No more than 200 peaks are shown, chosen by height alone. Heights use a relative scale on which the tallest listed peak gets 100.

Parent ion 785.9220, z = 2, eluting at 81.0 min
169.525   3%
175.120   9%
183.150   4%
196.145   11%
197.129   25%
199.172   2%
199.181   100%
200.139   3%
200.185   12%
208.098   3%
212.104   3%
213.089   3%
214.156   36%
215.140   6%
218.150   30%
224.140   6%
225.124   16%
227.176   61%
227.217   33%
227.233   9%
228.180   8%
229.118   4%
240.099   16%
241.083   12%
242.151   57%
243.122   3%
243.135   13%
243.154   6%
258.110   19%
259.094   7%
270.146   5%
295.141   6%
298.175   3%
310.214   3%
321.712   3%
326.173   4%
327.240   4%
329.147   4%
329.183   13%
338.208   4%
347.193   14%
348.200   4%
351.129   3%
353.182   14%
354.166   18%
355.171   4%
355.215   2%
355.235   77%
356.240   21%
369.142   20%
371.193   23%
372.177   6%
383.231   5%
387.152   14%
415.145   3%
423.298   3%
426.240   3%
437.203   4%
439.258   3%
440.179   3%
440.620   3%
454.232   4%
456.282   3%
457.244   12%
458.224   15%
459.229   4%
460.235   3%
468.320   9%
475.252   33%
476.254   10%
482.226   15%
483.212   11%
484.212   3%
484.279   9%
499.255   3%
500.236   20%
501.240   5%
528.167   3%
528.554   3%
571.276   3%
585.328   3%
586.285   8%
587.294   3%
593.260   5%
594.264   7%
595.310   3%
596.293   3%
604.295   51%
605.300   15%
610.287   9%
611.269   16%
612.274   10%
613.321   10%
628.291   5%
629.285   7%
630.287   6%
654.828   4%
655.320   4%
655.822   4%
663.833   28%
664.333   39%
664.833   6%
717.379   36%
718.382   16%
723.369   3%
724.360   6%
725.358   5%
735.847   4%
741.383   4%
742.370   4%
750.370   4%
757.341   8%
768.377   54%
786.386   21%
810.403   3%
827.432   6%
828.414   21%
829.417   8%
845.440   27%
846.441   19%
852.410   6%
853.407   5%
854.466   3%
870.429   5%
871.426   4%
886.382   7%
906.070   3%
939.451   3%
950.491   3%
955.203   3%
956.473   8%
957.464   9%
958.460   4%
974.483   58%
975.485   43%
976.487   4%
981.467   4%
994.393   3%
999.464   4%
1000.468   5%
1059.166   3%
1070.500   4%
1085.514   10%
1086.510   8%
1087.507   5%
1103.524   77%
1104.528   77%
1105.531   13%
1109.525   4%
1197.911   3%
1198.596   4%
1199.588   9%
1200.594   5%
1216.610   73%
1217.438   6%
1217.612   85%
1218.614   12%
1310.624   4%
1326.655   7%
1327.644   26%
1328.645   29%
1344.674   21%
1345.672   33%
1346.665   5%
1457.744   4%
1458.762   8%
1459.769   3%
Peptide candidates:
* ILQLEEQLEQEAK (confidence 0.99)
PTMs: none
Molecular formula: C68H115N17O25
Theoretical neutral mass: 1569.8250 Da
Precursor mass error: +2.8 ppm
Bonds covered: 11 of 12
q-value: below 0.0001
Precursor neutral mass: 1569.829 Da
Interpreted peaks: 199.18 a2, 200.14 y2-H2O, 200.19 a2 13C, 214.16 internal LQ-CO, 215.14 internal LE-CO, 218.15 y2, 225.12 internal LE-H2O, 227.18 b2, 228.18 b2 13C, 240.10 internal EQ-H2O, 241.08 internal EE-H2O, 242.15 internal LQ, 243.14 internal LE, 243.15 internal LQ 13C, 258.11 internal EQ, 259.09 internal EE, 327.24 a3, 329.15 internal QEA, 329.18 y3-H2O, 338.21 b3-NH3, 347.19 y3, 348.20 y3 13C, 353.18 internal QLE-H2O, 354.17 internal LEE-H2O, 355.17 internal LEE-H2O 13C, 355.24 b3, 356.24 b3 13C, 369.14 internal EEQ-H2O, 371.19 internal QLE, 372.18 internal LEE, 387.15 internal EEQ, 457.24 y4-H2O, 458.22 y4-NH3, 459.23 y4-NH3 13C, 460.24 y4-NH3 13C2, 468.32 b4, 475.25 y4, 476.25 y4 13C, 484.28 internal LQLE, 499.26 internal QLEQ, 500.24 internal QLEE, 501.24 internal QLEE 13C, 586.29 y5-H2O, 587.29 y5-H2O 13C, 604.30 y5, 605.30 y5 13C, 663.83 y11-H2O(2+), 664.33 y11-H2O(2+) 13C, 664.83 y11-H2O(2+) 13C2, 717.38 y6, 718.38 y6 13C, 827.43 y7-H2O, 828.41 y7-NH3, 829.42 y7-NH3 13C, 845.44 y7, 846.44 y7 13C, 854.47 b7, 956.47 y8-H2O, 957.46 y8-NH3, 958.46 y8-NH3 13C, 974.48 y8, 975.49 y8 13C, 976.49 y8 13C2, 1085.51 y9-H2O, 1086.51 y9-H2O 13C, 1087.51 y9-H2O 13C2, 1103.52 y9, 1104.53 y9 13C, 1105.53 y9 13C2, 1198.60 y10-H2O, 1199.59 y10-NH3, 1200.59 y10-NH3 13C, 1216.61 y10, 1217.61 y10 13C, 1218.61 y10 13C2, 1326.66 y11-H2O, 1327.64 y11-NH3, 1328.65 y11-NH3 13C, 1344.67 y11, 1345.67 y11 13C, 1346.67 y11 13C2, 1457.74 y12

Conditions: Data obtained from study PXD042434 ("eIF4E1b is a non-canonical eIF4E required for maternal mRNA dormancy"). The sample comes from Danio rerio. The proteins had been digested by trypsin. Spectra were acquired by HCD fragmentation.